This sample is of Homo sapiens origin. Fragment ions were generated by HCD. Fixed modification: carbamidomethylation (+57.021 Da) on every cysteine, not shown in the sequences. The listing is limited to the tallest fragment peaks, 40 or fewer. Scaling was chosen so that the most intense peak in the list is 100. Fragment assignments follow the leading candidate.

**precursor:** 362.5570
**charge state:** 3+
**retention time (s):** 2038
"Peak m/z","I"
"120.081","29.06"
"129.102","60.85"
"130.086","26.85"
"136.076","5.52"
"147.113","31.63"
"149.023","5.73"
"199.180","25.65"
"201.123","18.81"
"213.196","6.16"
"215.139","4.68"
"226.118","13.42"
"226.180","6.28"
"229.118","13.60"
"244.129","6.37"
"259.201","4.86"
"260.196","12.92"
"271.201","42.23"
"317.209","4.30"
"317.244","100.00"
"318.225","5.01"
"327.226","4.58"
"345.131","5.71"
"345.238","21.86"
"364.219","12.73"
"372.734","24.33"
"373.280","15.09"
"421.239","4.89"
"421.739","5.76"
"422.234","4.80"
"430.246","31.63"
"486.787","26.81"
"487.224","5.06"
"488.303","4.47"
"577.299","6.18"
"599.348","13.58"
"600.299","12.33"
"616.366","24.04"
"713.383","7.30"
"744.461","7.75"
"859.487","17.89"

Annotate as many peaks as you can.
147.113 = y1 +K; 260.196 = y2 +L; 373.280 = y3 +L; 488.303 = y4 +D; 616.366 = y5 +Q; 744.461 = y6 +K; 372.734 = y6^2+; 859.487 = y7 +D; 430.246 = y7^2+; 486.787 = y8^2+ +L; 713.383 = b6; 129.102 = y1-H2O; 130.086 = y1-NH3; 364.219 = y6-NH3^2+; 421.239 = y7-H2O^2+; 199.180 = a2; 201.123 = int LD-CO; 229.118 = int LD; 244.129 = int DK

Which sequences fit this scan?
ILDKQDLLK - 99%